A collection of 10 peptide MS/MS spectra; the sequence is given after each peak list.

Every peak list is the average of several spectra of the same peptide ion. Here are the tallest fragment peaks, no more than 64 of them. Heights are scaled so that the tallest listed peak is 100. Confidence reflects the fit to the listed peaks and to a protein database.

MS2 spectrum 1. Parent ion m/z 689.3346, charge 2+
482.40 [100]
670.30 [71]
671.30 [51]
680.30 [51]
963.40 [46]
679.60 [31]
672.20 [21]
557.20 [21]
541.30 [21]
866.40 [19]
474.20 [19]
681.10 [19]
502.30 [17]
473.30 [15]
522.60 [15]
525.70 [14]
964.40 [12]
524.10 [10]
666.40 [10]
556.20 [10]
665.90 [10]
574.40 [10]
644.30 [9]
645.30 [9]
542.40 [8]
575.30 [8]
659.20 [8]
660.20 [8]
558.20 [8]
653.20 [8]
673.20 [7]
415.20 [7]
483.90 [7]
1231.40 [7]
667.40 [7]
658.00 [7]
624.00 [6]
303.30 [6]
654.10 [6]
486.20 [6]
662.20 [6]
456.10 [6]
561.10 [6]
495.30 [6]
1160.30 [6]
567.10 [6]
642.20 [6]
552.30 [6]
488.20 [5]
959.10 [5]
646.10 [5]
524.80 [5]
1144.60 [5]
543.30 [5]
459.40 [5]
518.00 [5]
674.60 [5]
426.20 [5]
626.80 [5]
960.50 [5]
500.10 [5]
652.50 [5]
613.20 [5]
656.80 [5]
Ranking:
1. C[Pyro-carbamidomethyl]LASPPVEHWAK (secure, 99%)
Calculated mass: 1376.6547 Da
Backbone bonds with an ion: 7 of 11
Protein: Putative alpha,alpha-trehalose-phosphate synthase [UDP-forming] 106 kDa subunit (SPAC2E11.16c, O14081)
Marked peaks:
541.30,y4
670.30,y5 +E
866.40,y7 +PV
963.40,y8 +P
482.40,y8++
525.70,y9++ +S
415.20,b4
1160.30,b10
1231.40,b11 +A
524.10,y4-NH3
653.20,y5-NH3
473.30,y8-H2O++
680.30,parent-H2O++
542.40,y4 isotope
964.40,y8 isotope

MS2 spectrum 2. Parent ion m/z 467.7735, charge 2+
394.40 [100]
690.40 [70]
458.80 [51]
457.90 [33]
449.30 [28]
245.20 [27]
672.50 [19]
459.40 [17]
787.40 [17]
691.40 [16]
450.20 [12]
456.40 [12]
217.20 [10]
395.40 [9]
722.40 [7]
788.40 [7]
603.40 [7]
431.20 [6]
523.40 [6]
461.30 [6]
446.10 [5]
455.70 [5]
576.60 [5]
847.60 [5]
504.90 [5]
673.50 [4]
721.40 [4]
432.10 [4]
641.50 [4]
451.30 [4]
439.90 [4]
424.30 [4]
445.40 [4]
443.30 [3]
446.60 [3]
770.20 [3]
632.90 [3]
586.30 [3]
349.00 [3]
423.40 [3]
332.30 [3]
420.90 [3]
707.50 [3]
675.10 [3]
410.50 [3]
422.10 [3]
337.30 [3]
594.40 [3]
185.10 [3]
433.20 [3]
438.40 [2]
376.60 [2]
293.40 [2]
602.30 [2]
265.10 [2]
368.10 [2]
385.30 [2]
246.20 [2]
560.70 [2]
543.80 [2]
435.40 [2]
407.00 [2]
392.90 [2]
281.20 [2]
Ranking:
1. FPSFPVLK (secure, 99%)
Calculated mass: 933.5324 Da
Backbone bonds with an ion: 4 of 7
Protein: Probable zinc transporter cis4 (cis4, Q9HGQ3)
Marked peaks:
456.40,y4
603.40,y5 +F
690.40,y6 +S
787.40,y7 +P
394.40,y7++
245.20,b2 +FP
332.30,b3 +S
672.50,y6-H2O
461.30,b4-H2O
217.20,a2
458.80,parent-H2O++
691.40,y6 isotope

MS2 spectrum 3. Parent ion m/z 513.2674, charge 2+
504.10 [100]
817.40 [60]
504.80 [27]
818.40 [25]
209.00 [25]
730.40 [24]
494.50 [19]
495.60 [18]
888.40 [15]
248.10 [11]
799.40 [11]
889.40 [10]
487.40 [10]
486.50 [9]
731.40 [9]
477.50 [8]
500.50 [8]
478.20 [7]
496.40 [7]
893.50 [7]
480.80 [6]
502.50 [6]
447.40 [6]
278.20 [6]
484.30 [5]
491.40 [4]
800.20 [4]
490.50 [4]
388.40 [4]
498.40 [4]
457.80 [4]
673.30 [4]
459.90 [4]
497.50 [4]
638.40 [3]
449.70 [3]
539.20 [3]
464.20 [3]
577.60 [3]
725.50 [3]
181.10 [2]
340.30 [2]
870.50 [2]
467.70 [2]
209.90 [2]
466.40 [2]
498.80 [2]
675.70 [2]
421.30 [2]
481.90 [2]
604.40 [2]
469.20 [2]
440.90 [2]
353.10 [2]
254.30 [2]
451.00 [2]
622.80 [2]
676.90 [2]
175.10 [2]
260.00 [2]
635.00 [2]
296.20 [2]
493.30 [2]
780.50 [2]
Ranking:
1. HASGWVAAAR (secure, 99%)
Calculated mass: 1024.5203 Da
Backbone bonds with an ion: 7 of 9
Protein: Pre-mRNA-splicing factor prp1 (prp1, Q12381)
Marked peaks:
175.10,y1 +R
487.40,y5
673.30,y6 +W
730.40,y7 +G
817.40,y8 +S
888.40,y9 +A
209.00,b2 +HA
353.10,b4 +SG
539.20,b5 +W
638.40,b6 +V
799.40,y8-H2O
870.50,y9-H2O
278.20,b3-H2O
181.10,a2
504.10,parent-H2O++
731.40,y7 isotope
818.40,y8 isotope
889.40,y9 isotope

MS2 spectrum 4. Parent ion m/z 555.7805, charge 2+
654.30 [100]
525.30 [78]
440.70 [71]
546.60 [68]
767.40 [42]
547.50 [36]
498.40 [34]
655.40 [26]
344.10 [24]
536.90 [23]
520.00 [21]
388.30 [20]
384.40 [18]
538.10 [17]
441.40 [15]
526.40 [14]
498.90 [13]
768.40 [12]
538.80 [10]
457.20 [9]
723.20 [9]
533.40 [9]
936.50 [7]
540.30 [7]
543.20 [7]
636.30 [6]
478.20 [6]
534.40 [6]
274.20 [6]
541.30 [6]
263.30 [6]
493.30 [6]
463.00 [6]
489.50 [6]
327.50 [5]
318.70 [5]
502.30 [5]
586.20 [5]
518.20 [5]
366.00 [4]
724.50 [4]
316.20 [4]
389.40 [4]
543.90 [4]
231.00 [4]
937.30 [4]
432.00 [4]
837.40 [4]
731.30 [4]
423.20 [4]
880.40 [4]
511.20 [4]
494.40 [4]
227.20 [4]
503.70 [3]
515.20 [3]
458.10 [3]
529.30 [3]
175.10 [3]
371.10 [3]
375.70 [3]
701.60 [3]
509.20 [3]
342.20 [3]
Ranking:
1. DDLLEHNVR (secure, 99%)
Calculated mass: 1109.5465 Da
Backbone bonds with an ion: 8 of 8
Protein: Acetyl-CoA carboxylase (cut6, P78820)
Marked peaks:
175.10,y1 +R
274.20,y2 +V
388.30,y3 +N
525.30,y4 +H
654.30,y5 +E
767.40,y6 +L
384.40,y6++
880.40,y7 +L
440.70,y7++
498.40,y8++ +D
231.00,b2 +DD
344.10,b3 +L
457.20,b4 +L
586.20,b5 +E
723.20,b6 +H
837.40,b7 +N
936.50,b8 +V
636.30,y5-H2O
316.20,a3
546.60,parent-H2O++
389.40,y3 isotope
458.10,b4 isotope
526.40,y4 isotope
655.40,y5 isotope
768.40,y6 isotope

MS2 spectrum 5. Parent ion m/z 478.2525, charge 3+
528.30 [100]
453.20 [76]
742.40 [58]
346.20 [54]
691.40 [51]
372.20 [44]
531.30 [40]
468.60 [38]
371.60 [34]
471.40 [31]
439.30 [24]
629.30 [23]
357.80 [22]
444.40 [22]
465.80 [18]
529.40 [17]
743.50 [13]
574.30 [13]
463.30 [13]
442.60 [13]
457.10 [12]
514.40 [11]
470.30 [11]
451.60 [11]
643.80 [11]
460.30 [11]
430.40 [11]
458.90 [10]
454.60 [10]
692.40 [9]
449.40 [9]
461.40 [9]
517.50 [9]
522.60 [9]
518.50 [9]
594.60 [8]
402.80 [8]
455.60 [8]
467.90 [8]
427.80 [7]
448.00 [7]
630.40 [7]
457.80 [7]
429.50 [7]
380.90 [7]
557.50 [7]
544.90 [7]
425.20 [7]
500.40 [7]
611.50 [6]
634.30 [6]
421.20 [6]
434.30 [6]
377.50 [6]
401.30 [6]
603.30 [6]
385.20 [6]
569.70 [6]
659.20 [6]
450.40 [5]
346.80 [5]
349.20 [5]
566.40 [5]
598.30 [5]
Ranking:
1. DRLDELYGVPQK (secure, 99%)
Calculated mass: 1431.7358 Da
Backbone bonds with an ion: 8 of 11
Protein: Trehalose-phosphatase (tpp1, P78875)
Marked peaks:
372.20,y3 +PQK
471.40,y4 +V
528.30,y5 +G
691.40,y6 +Y
346.20,y6++
402.80,y7++ +L
385.20,b3 +DRL
500.40,b4 +D
629.30,b5 +E
742.40,b6 +L
371.60,b6++
453.20,b7++ +Y
531.30,b9++ +GV
643.80,b11++ +PQ
444.40,b7-H2O++
529.40,y5 isotope
630.40,b5 isotope
692.40,y6 isotope
743.50,b6 isotope

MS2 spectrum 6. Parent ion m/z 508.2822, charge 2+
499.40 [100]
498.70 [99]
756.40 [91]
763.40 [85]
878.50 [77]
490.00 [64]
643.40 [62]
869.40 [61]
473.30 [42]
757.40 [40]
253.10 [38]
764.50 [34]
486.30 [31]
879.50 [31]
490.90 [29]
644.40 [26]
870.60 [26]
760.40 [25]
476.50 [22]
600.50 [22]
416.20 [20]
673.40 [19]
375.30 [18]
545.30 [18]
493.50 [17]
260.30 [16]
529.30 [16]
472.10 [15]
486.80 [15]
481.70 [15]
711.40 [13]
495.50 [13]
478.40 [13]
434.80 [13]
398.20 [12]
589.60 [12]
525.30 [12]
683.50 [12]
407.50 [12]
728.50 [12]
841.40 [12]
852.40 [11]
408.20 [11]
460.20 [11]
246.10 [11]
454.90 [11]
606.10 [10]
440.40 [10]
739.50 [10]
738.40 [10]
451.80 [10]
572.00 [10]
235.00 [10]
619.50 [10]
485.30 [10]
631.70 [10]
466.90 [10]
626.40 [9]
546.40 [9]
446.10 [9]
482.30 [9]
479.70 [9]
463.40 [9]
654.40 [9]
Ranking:
1. HDYINIIK (secure, 99%)
Calculated mass: 1014.5498 Da
Backbone bonds with an ion: 7 of 7
Protein: Protein dop1 (dop1, Q9C0Z4)
Marked peaks:
260.30,y2 +IK
600.50,y5 +INI
763.40,y6 +Y
878.50,y7 +D
253.10,b2 +HD
416.20,b3 +Y
529.30,b4 +I
643.40,b5 +N
756.40,b6 +I
869.40,b7 +I
398.20,b3-H2O
738.40,b6-H2O
852.40,b7-NH3
499.40,parent-H2O++
644.40,b5 isotope
757.40,b6 isotope
764.50,y6 isotope
870.60,b7 isotope
879.50,y7 isotope

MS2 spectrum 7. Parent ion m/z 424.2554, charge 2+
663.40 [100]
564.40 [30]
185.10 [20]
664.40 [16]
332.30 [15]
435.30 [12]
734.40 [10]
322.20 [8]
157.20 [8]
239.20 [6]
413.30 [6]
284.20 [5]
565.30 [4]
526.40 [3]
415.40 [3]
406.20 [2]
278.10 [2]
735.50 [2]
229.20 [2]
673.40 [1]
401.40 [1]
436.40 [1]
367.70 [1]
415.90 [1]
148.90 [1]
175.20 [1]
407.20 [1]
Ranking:
1. IAVEIFR (secure, 99%)
Calculated mass: 846.4963 Da
Backbone bonds with an ion: 6 of 6
Protein: Uncharacterized helicase C694.02 (SPAC694.02, Q9P7T8)
Marked peaks:
322.20,y2 +FR
435.30,y3 +I
564.40,y4 +E
663.40,y5 +V
332.30,y5++
734.40,y6 +A
185.10,b2 +IA
284.20,b3 +V
413.30,b4 +E
526.40,b5 +I
673.40,b6 +F
157.20,a2 or y1-H2O
415.40,parent-H2O++
436.40,y3 isotope
565.30,y4 isotope
664.40,y5 isotope
735.50,y6 isotope

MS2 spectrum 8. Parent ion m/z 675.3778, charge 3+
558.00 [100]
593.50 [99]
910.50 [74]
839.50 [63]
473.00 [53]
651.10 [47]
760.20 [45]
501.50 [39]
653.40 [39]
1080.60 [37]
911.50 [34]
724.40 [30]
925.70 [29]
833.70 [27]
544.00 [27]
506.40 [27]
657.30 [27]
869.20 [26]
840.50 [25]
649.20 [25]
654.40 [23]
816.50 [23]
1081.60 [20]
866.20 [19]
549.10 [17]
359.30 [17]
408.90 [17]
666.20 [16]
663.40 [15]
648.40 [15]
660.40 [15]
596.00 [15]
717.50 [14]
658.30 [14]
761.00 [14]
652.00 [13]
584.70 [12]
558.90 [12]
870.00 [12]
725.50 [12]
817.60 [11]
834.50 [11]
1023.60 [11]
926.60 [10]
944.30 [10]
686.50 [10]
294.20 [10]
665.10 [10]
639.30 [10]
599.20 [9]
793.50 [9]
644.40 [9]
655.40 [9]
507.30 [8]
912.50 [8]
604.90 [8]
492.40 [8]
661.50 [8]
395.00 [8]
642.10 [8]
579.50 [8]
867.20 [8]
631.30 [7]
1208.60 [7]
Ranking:
1. HRPVGLGVQGLADAFFALR (secure, 99%)
Calculated mass: 2023.1116 Da
Backbone bonds with an ion: 15 of 18
Protein: Ribonucleoside-diphosphate reductase large chain (cdc22, P36602)
Marked peaks:
359.30,y3 +ALR
506.40,y4 +F
653.40,y5 +F
724.40,y6 +A
839.50,y7 +D
910.50,y8 +A
1023.60,y9 +L
1080.60,y10 +G
1208.60,y11 +Q
604.90,y11++
866.20,y17++
944.30,y18++ +R
294.20,b2 +HR
660.40,b6
717.50,b7 +G
816.50,b8 +V
408.90,b8++
473.00,b9++ +Q
501.50,b10++ +G
558.00,b11++ +L
593.50,b12++ +A
651.10,b13++ +D
686.50,b14++ +A
760.20,b15++ +F
833.70,b16++ +F
869.20,b17++ +A
925.70,b18++ +L
596.00,y11-H2O++
492.40,b10-H2O++
642.10,b13-H2O++
507.30,y4 isotope
661.50,b6 isotope
725.50,y6 isotope
840.50,y7 isotope
911.50,y8 isotope
1081.60,y10 isotope

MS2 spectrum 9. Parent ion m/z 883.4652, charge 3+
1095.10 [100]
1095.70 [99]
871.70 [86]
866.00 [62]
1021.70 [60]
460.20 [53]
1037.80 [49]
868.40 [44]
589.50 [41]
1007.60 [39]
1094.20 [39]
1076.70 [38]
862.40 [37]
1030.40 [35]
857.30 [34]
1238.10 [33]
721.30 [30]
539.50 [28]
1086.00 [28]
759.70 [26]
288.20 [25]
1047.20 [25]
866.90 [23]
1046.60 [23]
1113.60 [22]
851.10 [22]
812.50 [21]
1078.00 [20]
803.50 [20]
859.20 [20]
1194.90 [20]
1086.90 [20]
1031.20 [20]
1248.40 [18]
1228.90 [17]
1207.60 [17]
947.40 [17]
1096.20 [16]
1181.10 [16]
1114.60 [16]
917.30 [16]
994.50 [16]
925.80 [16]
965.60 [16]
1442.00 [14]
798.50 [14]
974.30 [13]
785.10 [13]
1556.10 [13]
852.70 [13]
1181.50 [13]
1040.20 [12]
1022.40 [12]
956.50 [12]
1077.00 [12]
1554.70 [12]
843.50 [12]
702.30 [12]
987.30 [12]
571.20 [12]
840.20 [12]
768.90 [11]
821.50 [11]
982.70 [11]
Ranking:
1. ELTNVQLTTLSQLLSGM[Oxidation]TIEGDLR (secure, 99%)
Calculated mass: 2647.3738 Da
Backbone bonds with an ion: 13 of 23
Protein: Small ribosomal subunit protein uS13m (sws2, O59772)
Marked peaks:
288.20,y2 +LR
460.20,y4 +GD
589.50,y5 +E
702.30,y6 +I
803.50,y7 +T
1007.60,y9 +GM[Oxidation]
1094.20,y10 +S
1207.60,y11 +L
925.80,y17++
982.70,y18++ +L
1046.60,y19++ +Q
798.50,b7
1113.60,b10 +TTL
721.30,b13++ +SQL
1554.70,b14 +L
821.50,b15++ +S
1030.40,b19++
1095.10,b20++ +E
1181.10,b22++ +GD
1238.10,b23++ +L
571.20,y5-H2O
812.50,b15-H2O++
1021.70,b19-H2O++
1228.90,b23-H2O++
1114.60,b10 isotope

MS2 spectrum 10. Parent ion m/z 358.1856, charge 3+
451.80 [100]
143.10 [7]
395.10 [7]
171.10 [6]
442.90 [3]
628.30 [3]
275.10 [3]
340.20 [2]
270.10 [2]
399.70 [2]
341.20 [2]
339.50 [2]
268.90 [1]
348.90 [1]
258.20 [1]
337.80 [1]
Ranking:
1. GLLDHFDQK (secure, 99%)
Calculated mass: 1071.5349 Da
Backbone bonds with an ion: 3 of 8
Protein: Importin-alpha re-exporter (kap109, O13671)
Marked peaks:
275.10,y2 +QK
395.10,y6++
451.80,y7++ +L
171.10,b2 +GL
399.70,b7++
442.90,y7-H2O++
143.10,a2

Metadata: The sample originates from Schizosaccharomyces pombe. Fragmented by CID. Fragment m/z values are accurate only to about 0.5.